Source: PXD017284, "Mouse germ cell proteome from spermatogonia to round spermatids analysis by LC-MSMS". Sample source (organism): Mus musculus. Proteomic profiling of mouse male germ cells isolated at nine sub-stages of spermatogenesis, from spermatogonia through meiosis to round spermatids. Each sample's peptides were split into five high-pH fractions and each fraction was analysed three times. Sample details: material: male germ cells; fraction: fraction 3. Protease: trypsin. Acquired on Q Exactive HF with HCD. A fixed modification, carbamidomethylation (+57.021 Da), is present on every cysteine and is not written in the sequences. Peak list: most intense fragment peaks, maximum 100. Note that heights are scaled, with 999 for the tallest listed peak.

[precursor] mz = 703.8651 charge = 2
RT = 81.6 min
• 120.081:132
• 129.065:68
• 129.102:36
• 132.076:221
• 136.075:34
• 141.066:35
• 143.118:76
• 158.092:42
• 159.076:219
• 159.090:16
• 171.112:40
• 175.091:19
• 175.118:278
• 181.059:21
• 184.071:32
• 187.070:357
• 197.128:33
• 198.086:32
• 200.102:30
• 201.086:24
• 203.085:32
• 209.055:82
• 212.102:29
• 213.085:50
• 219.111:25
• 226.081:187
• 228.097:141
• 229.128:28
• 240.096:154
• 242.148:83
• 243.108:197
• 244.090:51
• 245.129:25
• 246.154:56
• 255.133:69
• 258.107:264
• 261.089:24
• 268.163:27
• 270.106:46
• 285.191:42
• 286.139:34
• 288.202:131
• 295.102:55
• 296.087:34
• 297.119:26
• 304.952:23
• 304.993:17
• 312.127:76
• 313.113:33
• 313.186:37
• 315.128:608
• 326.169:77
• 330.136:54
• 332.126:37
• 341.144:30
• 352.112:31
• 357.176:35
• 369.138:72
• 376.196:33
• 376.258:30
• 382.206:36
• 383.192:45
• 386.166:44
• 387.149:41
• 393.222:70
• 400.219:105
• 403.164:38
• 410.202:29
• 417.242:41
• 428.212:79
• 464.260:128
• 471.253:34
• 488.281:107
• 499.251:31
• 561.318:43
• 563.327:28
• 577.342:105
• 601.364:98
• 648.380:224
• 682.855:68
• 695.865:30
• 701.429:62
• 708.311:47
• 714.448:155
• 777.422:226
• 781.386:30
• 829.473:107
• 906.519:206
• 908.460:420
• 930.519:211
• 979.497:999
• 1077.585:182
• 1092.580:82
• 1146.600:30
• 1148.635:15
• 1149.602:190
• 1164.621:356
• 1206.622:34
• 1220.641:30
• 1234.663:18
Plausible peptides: {"NQSFTDLLAELR": 0.99}
Molecular formula: C61H99N17O21
Share of listed intensity explained: 26%
Bonds covered: 10 of 11
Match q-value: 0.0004
Protein match: Centrosomal protein of 162 kDa (Cep162, Q6ZQ06)
Position in protein: 778-789
Protein's organism: Mus musculus
Neutral mass: 1405.716 Da
Residues the ladder does not order: N1-Q2
Fragment matches: 1164.621 = y10 | 175.118 = y1 | 930.519 = y8 | 243.108 = b2 | 226.081 = b2-NH3 | 1077.585 = y9 | 714.448 = y6 | 120.081 = imm. F | 288.202 = y2 | 829.473 = y7 | 488.281 = y4 | 400.219 = y3-NH3 | 601.364 = y5 | 312.127 = b3-H2O | 330.136 = b3 | 158.092 = y1-NH3 | 417.242 = y3 | 471.253 = y4-NH3 | 313.113 = b3-NH3 | 1146.600 = y10-H2O